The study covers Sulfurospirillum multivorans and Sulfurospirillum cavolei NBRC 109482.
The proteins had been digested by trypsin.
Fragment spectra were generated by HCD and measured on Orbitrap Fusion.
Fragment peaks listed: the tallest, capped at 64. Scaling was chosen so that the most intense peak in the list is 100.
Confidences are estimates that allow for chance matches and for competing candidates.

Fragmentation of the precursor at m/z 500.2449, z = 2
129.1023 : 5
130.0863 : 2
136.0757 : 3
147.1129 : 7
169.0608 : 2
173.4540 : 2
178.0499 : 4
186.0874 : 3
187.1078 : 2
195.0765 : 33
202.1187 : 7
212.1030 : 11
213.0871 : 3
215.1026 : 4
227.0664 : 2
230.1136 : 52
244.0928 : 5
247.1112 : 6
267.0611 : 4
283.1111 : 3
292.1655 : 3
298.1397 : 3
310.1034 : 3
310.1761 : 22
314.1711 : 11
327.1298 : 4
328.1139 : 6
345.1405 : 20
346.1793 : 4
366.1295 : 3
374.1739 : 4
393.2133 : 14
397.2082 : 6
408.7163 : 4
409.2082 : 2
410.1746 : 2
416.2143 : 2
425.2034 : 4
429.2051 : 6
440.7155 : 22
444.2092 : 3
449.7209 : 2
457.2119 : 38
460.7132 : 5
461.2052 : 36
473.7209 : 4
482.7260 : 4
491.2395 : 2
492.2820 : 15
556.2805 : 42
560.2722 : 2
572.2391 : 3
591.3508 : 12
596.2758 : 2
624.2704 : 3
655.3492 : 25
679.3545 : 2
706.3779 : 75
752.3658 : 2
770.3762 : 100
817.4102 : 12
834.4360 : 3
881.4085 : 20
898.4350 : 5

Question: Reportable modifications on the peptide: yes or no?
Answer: Modified: yes (oxidation on M6).

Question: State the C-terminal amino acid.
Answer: Lysine (K)

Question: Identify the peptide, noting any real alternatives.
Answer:
- TQDVVM(+15.99)YK - 0.99

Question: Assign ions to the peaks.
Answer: 147.11 y1; 310.18 y2; 457.21 y3; 556.28 y4; 655.35 y5; 770.38 y6; 898.44 y7; 449.72 y7²⁺; 230.11 b2; 345.14 b3; 444.21 b4; 129.10 y1-H2O; 130.09 y1-NH3; 292.17 y2-H2O; 393.21 y3-CH4SO; 492.28 y4-CH4SO; 591.35 y5-CH4SO; 706.38 y6-CH4SO; 752.37 y6-H2O; 834.44 y7-CH4SO; 881.41 y7-NH3; 440.72 y7-H2O²⁺; 212.10 b2-H2O; 213.09 b2-NH3; 327.13 b3-H2O; 328.11 b3-NH3; 202.12 a2; 416.21 a4; 491.24 prec-H2O²⁺; 187.11 internal DV-CO; 215.10 internal DV; 244.09 internal QD; 247.11 internal VM(+15.99); 314.17 internal DVV; 346.18 internal VVM(+15.99); 410.17 internal VM(+15.99)Y; 461.21 internal DVVM(+15.99); 136.08 Y immonium

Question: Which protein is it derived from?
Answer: Pyruvate-ferredoxin/flavodoxin oxidoreductase (por, A0AA86AQI5, Sulfurospirillum multivorans), residues 629 to 636.

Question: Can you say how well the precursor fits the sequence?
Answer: That is an error of +1.0 ppm, since the calculated m/z is 500.2444.